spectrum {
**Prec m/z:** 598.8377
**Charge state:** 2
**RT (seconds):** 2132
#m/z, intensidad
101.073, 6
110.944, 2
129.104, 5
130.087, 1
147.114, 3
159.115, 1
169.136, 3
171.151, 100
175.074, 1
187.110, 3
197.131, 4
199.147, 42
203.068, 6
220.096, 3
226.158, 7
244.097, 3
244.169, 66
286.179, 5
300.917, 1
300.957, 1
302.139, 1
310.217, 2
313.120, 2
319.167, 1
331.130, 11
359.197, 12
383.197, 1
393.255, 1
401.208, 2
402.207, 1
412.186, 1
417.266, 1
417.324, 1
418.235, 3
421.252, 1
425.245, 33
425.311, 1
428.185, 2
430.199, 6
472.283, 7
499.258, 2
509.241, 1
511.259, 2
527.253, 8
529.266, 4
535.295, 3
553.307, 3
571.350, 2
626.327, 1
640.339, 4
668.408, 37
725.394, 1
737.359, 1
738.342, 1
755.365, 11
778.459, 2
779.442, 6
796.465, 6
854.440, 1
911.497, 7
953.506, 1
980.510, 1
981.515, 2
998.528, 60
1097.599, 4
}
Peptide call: VVSDQPVIDPK
Conf.: 99%
PTMs: none
Elemental formula: C53H89N13O18
Error: +13.4 ppm
Matched intensity: 89%
Backbone bonds with an ion: 10 of 10
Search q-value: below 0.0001
Precursor neutral mass: 1195.661 Da
Residues whose order the peaks leave open: none
Peak assignments:
147.11  y1
244.17  y2
359.20  y3
472.28  y4
571.35  y5
668.41  y6
796.47  y7
911.50  y8
998.53  y9
1097.60  y10
199.15  b2
286.18  b3
401.21  b4
529.27  b5
626.33  b6
725.39  b7
953.51  b9
129.10  y1-H2O
130.09  y1-NH3
226.16  y2-H2O
778.46  y7-H2O
779.44  y7-NH3
980.51  y9-H2O
383.20  b4-H2O
511.26  b5-H2O
171.15  a2
159.12  internal-VS-CO
169.14  internal-PV-CO
175.07  internal-SD-CO
187.11  internal-VS
197.13  internal-PV
203.07  internal-SD
244.10  internal-DQ
302.14  internal-VSD
310.22  internal-PVI
313.12  internal-SDQ-H2O
331.13  internal-SDQ
425.25  internal-PVID
428.19  internal-SDQP
430.20  internal-VSDQ
101.07  immonium Q

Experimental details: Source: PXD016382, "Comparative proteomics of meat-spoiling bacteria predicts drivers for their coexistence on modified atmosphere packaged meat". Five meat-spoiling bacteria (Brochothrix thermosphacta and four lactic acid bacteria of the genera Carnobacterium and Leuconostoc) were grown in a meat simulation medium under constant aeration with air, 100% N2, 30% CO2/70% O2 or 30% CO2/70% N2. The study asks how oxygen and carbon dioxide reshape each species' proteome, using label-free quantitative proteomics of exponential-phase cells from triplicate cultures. Sample conditions: material: bacterial cells; medium: meat simulation medium; time: exponential growth phase. Digestion was done with trypsin. These are HCD spectra acquired on Q Exactive HF-X.